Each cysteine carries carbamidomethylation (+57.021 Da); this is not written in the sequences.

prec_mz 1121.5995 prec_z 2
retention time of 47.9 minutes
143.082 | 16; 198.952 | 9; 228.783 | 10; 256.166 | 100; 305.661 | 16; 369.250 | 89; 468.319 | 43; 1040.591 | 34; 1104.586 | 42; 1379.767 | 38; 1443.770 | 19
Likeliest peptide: (+43.01)-VLIVSEDPELPYM(+15.99)RPPLSK 40%
Neutral mass: 2241.184 Da
Peaks accounted for:
1104.59: y9
1443.77: y12
143.08: b1
256.17: b2
369.25: b3
468.32: b4
1040.59: y9-CH4SO
1379.77: y12-CH4SO

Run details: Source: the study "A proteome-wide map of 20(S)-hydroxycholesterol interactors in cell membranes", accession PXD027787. Origin (species): Mus musculus. The sample: strain: NIH3T3; material: cell lysate; extract: biotinylated 20(S)-hydroxycholesterol probe pulldown. The sample was digested using trypsin. The fragments were produced by HCD.